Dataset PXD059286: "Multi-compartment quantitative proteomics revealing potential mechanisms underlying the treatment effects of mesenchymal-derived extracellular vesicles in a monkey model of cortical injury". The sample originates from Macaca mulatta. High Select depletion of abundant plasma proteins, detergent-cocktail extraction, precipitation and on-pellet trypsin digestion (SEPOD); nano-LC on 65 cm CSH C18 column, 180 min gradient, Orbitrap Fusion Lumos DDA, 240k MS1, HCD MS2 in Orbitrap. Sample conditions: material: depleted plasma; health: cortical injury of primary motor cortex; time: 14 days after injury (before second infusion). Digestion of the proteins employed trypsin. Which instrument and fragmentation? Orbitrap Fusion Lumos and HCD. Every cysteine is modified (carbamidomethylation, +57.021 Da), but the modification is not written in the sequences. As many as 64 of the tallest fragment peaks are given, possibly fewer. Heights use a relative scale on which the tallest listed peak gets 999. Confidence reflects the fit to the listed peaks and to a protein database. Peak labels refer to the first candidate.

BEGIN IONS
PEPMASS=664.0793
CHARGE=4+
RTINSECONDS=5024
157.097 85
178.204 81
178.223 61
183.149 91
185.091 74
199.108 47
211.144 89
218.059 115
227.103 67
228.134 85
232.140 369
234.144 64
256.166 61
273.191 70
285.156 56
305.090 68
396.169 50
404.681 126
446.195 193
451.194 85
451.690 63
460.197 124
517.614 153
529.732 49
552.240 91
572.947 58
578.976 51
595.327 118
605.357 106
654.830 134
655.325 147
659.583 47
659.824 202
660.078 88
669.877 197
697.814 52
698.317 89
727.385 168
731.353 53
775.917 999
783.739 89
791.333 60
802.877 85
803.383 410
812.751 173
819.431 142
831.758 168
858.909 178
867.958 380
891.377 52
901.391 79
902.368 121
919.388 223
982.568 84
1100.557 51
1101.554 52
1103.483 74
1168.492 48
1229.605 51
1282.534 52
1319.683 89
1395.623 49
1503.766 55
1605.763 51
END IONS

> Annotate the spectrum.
[(232.14, "y2 +GR"), (982.57, "y9"), (605.36, "y11²⁺ +AR"), (669.88, "y12²⁺ +E"), (727.39, "y13²⁺ +D"), (775.92, "y14²⁺ +P"), (517.61, "y14³⁺"), (819.43, "y15²⁺ +S"), (867.96, "y16²⁺ +P"), (578.98, "y16³⁺"), (783.74, "y21³⁺"), (812.75, "y22³⁺ +S"), (831.76, "y23³⁺ +G"), (218.06, "b2 +CG"), (305.09, "b3 +S"), (791.33, "b7"), (396.17, "b7²⁺"), (919.39, "b8 +Q"), (460.20, "b8²⁺"), (552.24, "b10²⁺ +PS"), (902.37, "b8-NH3"), (451.19, "b8-H2O²⁺"), (659.82, "parent-NH3⁴⁺"), (157.10, "int(PS-CO)"), (183.15, "int(PL-CO)"), (185.09, "int(PS)"), (211.14, "int(PL)"), (660.08, "parent-NH3⁴⁺ iso1")]

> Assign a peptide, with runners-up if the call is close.
CGSGLRCQPSPDEARPLQALLDGR, 0.99

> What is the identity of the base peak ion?
Peak at m/z 775.917, assigned y14²⁺: the last 14 residues (PDEARPLQALLDGR), charge 2+.